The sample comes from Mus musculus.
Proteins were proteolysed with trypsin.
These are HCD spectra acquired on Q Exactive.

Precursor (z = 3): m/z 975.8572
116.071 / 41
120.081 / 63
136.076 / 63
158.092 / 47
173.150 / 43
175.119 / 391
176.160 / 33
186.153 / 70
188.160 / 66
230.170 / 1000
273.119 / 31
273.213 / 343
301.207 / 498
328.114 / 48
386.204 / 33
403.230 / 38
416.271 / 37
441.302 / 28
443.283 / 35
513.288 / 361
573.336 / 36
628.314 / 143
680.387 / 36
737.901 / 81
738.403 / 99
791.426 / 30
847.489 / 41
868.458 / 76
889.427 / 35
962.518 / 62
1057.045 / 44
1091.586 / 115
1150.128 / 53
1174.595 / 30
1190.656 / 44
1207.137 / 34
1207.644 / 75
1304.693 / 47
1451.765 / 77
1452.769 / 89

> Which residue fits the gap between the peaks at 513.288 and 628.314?
gap=115.026; residue=aspartate (D); residue mass=115.027

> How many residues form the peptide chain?
Its length is 22 residues.

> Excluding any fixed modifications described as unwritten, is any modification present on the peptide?
Yes, the peptide carries a TMT 6/10/11-plex tag on the N-terminus, deamidation on N3 and a TMT 6/10/11-plex tag on K8.

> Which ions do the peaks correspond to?
175.119 (y1+ +R), 403.230 (y3+ +LD), 573.336 (y5+ +AV), 1091.586 (y10+), 1190.656 (y11+ +V), 1304.693 (y12+ +N), 1451.765 (y13+ +F), 1207.137 (y19++), 301.207 (b1+ +[+229.1629]-A), 513.288 (b3+ +PN[+0.9840]), 628.314 (b4+ +D), 889.427 (b6+ +FN), 680.387 (b8++ +LK[+229.1629]), 737.901 (b9++ +D), 868.458 (b11++ +FN), 158.092 (y1-NH3+), 273.119 (y2-NH3+), 386.204 (y3-NH3+), 273.213 (a1+), 328.114 (int. PN[+0.9840]D), 120.081 (Imm-F), 136.076 (Imm-Y), 230.170 (cleaved tag), 738.403 (b9++ isotope), 1207.644 (y19++ isotope), 1452.769 (y13+ isotope)

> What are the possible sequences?
[+229.1629]-APN[+0.9840]DFNLK[+229.1629]DFNVGGYIQAVLDR
Estimated probability: 0.98

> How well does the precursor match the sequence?
The calculated m/z is 975.8552, so the error is +2.0 ppm.

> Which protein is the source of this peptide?
Glycogen phosphorylase, muscle form (Pygm, Q9WUB3), residues 249 to 270 (shared; other genes: 1).

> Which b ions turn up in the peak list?
b1, b3, b4, b6, b8, b9 and b11.